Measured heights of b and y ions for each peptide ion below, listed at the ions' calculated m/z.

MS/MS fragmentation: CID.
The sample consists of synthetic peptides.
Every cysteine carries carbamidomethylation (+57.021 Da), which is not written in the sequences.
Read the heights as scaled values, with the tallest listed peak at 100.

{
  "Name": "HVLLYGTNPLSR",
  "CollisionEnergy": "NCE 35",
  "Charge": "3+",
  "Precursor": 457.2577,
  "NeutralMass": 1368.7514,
  "MZ": [175.119, 188.121, 232.155, 236.648, 237.135, 262.151, 293.669, 313.687, 342.197, 344.193, 350.219, 372.704, 375.235, 392.721, 449.743, 454.235, 463.303, 472.288, 498.269, 510.777, 554.811, 567.319, 586.331, 598.327, 626.366, 683.388, 687.378, 744.400, 784.435, 898.478, 907.463, 1020.547],
  "rel": [3, 1, 1, 44, 44, 11, 19, 5, 10, 11, 4, 9, 12, 42, 7, 1, 25, 100, 4, 1, 3, 4, 23, 3, 28, 16, 4, 5, 10, 8, 1, 1],
  "assignment": ["y1", "y3(2+)", "b4(2+)", "y4(2+)", "b2", "y2", "y5(2+)", "b5(2+)", "b6(2+)", "y6(2+)", "b3", "y7(2+)", "y3", "b7(2+)", "b8(2+)", "y8(2+)", "b4", "y4", "b9(2+)", "y9(2+)", "b10(2+)", "y10(2+)", "y5", "b11(2+)", "b5", "b6", "y6", "y7", "b7", "b8", "y8", "y9"]
}

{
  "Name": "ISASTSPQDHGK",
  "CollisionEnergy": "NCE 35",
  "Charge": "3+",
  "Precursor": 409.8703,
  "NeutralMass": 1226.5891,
  "MZ": [147.113, 171.100, 201.123, 204.134, 272.160, 341.169, 341.193, 359.193, 384.685, 435.209, 456.220, 460.240, 478.725, 512.738, 514.244, 541.249, 547.272, 557.760, 584.279, 681.331, 768.363, 869.411, 887.411],
  "rel": [1, 1, 11, 1, 1, 6, 6, 1, 1, 4, 1, 1, 13, 1, 100, 1, 1, 89, 1, 2, 1, 1, 1],
  "assignment": ["y1", "y3(2+)", "b2", "y2", "b3", "y6(2+)", "y3", "b4", "y7(2+)", "y8(2+)", "y4", "b5", "y9(2+)", "b10(2+)", "y10(2+)", "b11(2+)", "b6", "y11(2+)", "y5", "y6", "y7", "y8", "b9"]
}

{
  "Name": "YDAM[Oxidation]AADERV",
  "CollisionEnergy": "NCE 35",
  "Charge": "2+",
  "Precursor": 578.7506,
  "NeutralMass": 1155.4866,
  "MZ": [274.187, 279.098, 295.151, 330.669, 350.135, 403.230, 404.187, 439.705, 497.170, 497.219, 518.257, 520.211, 568.207, 589.294, 639.244, 660.331, 754.271, 807.367, 878.404, 883.314, 993.431, 1039.415],
  "rel": [10, 28, 1, 1, 17, 68, 15, 42, 37, 37, 50, 49, 11, 60, 19, 100, 29, 35, 47, 5, 9, 1],
  "assignment": ["y2", "b2", "y5(2+)", "y6(2+)", "b3", "y3", "y7(2+)", "y8(2+)", "b4", "y9(2+)", "y4", "b9(2+)", "b5", "y5", "b6", "y6", "b7", "y7", "y8", "b8", "y9", "b9"]
}

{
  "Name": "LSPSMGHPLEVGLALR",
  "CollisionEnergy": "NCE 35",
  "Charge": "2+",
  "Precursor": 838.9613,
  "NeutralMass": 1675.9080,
  "MZ": [288.203, 298.176, 359.240, 385.208, 404.195, 472.324, 484.300, 516.249, 525.258, 529.346, 552.830, 573.270, 581.341, 603.303, 628.414, 646.861, 690.377, 710.329, 738.903, 751.905, 757.457, 782.419, 807.382, 870.541, 920.466, 967.594, 1049.508, 1104.652, 1148.577, 1161.674, 1205.598, 1292.714, 1318.682, 1379.746, 1389.719, 1476.799, 1502.804],
  "rel": [1, 1, 1, 1, 1, 1, 2, 1, 1, 8, 3, 1, 2, 1, 9, 4, 3, 29, 100, 1, 4, 13, 2, 3, 3, 100, 6, 13, 6, 20, 2, 3, 2, 3, 2, 2, 3],
  "assignment": ["y2", "b3", "y3", "b4", "b8(2+)", "y4", "y9(2+)", "b5", "b10(2+)", "y5", "y10(2+)", "b6", "y11(2+)", "b12(2+)", "y6", "y12(2+)", "y13(2+)", "b7", "y14(2+)", "b15(2+)", "y7", "y15(2+)", "b8", "y8", "b9", "y9", "b10", "y10", "b11", "y11", "b12", "y12", "b13", "y13", "b14", "y14", "b15"]
}

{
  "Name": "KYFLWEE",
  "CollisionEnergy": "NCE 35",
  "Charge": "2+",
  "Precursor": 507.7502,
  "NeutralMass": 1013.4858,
  "MZ": [148.060, 276.663, 277.103, 292.166, 369.702, 434.224, 439.234, 463.182, 552.318, 576.266, 723.335, 738.397, 867.440, 886.398],
  "rel": [7, 1, 33, 10, 4, 13, 24, 46, 54, 24, 17, 100, 77, 1],
  "assignment": ["y1", "b4(2+)", "y2", "b2", "b5(2+)", "b6(2+)", "b3", "y3", "b4", "y4", "y5", "b5", "b6", "y6"]
}

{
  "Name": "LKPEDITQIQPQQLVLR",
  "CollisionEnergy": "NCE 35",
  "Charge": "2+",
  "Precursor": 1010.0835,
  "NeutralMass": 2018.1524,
  "MZ": [288.203, 339.239, 387.271, 463.253, 468.282, 491.296, 500.355, 583.309, 628.414, 632.351, 662.391, 696.380, 696.393, 756.473, 760.409, 776.446, 797.440, 853.525, 866.486, 889.494, 923.028, 925.499, 953.541, 981.584, 1038.583, 1094.668, 1166.642, 1222.727, 1263.694, 1323.774, 1391.753, 1436.858, 1519.812, 1551.885, 1632.896, 1680.928, 1731.964, 1777.981, 1845.048],
  "rel": [1, 1, 3, 1, 1, 1, 4, 6, 4, 1, 1, 8, 8, 2, 1, 1, 18, 92, 1, 100, 1, 23, 7, 70, 23, 31, 33, 16, 1, 34, 3, 14, 2, 5, 2, 1, 3, 7, 3],
  "assignment": ["y2", "b3", "y3", "b8(2+)", "b4", "y8(2+)", "y4", "b5", "y5", "b11(2+)", "y11(2+)", "b12(2+)", "b6", "y6", "b13(2+)", "y13(2+)", "b7", "y7", "b15(2+)", "y15(2+)", "b16(2+)", "b8", "y16(2+)", "y8", "b9", "y9", "b10", "y10", "b11", "y11", "b12", "y12", "b13", "y13", "b14", "y14", "b15", "y15", "b16"]
}

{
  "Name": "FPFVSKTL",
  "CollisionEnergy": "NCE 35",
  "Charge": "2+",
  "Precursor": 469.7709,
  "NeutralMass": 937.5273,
  "MZ": [132.102, 233.150, 245.128, 274.176, 347.710, 361.245, 392.197, 396.237, 404.224, 448.277, 491.265, 547.345, 578.297, 694.413, 706.392, 791.466, 807.440],
  "rel": [1, 7, 19, 1, 11, 3, 10, 100, 8, 23, 7, 17, 2, 50, 19, 8, 4],
  "assignment": ["y1", "y2", "b2", "y5(2+)", "y6(2+)", "y3", "b3", "y7(2+)", "b7(2+)", "y4", "b4", "y5", "b5", "y6", "b6", "y7", "b7"]
}

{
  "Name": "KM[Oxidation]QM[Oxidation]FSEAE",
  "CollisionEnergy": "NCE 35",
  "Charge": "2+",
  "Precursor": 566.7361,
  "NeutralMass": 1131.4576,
  "MZ": [219.098, 276.119, 276.138, 348.140, 393.170, 404.196, 435.172, 457.691, 493.210, 551.232, 582.241, 698.300, 729.276, 785.332, 857.335, 914.375, 985.412, 1004.370],
  "rel": [33, 4, 4, 6, 2, 4, 24, 17, 100, 18, 11, 36, 6, 24, 18, 76, 62, 1],
  "assignment": ["y2", "b4(2+)", "b2", "y3", "b6(2+)", "b3", "y4", "b7(2+)", "b8(2+)", "b4", "y5", "b5", "y6", "b6", "y7", "b7", "b8", "y8"]
}

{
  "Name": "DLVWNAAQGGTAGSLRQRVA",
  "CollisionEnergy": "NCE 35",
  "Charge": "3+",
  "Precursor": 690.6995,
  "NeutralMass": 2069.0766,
  "MZ": [229.118, 237.145, 315.196, 328.187, 345.224, 415.254, 443.764, 473.283, 479.283, 514.266, 529.807, 558.318, 586.828, 628.309, 629.384, 650.858, 686.376, 699.346, 721.895, 742.468, 770.383, 778.916, 799.408, 829.500, 863.437, 871.956, 886.522, 898.442, 921.490, 941.488, 955.463, 957.559, 991.022, 1012.485, 1058.607, 1113.532, 1115.628, 1172.649, 1184.569, 1241.591, 1328.623, 1442.782, 1556.825],
  "rel": [5, 1, 1, 6, 1, 1, 1, 1, 1, 4, 1, 3, 9, 3, 1, 11, 1, 2, 14, 1, 3, 40, 1, 1, 4, 100, 1, 1, 18, 1, 1, 1, 1, 1, 1, 1, 1, 1, 1, 1, 1, 1, 1],
  "assignment": ["b2", "y4(2+)", "y5(2+)", "b3", "y3", "y7(2+)", "y8(2+)", "y4", "y9(2+)", "b4", "y10(2+)", "y11(2+)", "y12(2+)", "b5", "y5", "y13(2+)", "y14(2+)", "b6", "y15(2+)", "y6", "b7", "y16(2+)", "b16(2+)", "y7", "b17(2+)", "y17(2+)", "y8", "b8", "y18(2+)", "b18(2+)", "b9", "y9", "b19(2+)", "b10", "y10", "b11", "y11", "y12", "b12", "b13", "b14", "y15", "y16"]
}

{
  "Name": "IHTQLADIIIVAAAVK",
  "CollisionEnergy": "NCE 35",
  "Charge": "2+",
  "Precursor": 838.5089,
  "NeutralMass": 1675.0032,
  "MZ": [246.181, 251.150, 317.218, 352.198, 388.255, 449.310, 459.293, 480.257, 503.290, 506.824, 542.342, 558.361, 593.341, 598.884, 609.366, 644.885, 664.378, 671.445, 680.403, 713.437, 715.922, 765.456, 779.405, 781.967, 784.529, 892.489, 897.613, 1005.573, 1012.640, 1083.677, 1118.657, 1196.761, 1217.725, 1288.762, 1324.820, 1359.799, 1425.868, 1430.837, 1529.905, 1562.927],
  "rel": [1, 26, 3, 10, 5, 1, 11, 11, 2, 1, 1, 13, 36, 1, 7, 7, 19, 23, 12, 5, 11, 8, 19, 64, 24, 16, 22, 16, 43, 79, 13, 32, 23, 21, 46, 6, 100, 2, 3, 1],
  "assignment": ["y2", "b2", "y3", "b3", "y4", "y9(2+)", "y5", "b4", "b9(2+)", "y10(2+)", "y11(2+)", "y6", "b5", "y12(2+)", "b11(2+)", "b12(2+)", "b6", "y7", "b13(2+)", "y14(2+)", "b14(2+)", "b15(2+)", "b7", "y15(2+)", "y8", "b8", "y9", "b9", "y10", "y11", "b10", "y12", "b11", "b12", "y13", "b13", "y14", "b14", "b15", "y15"]
}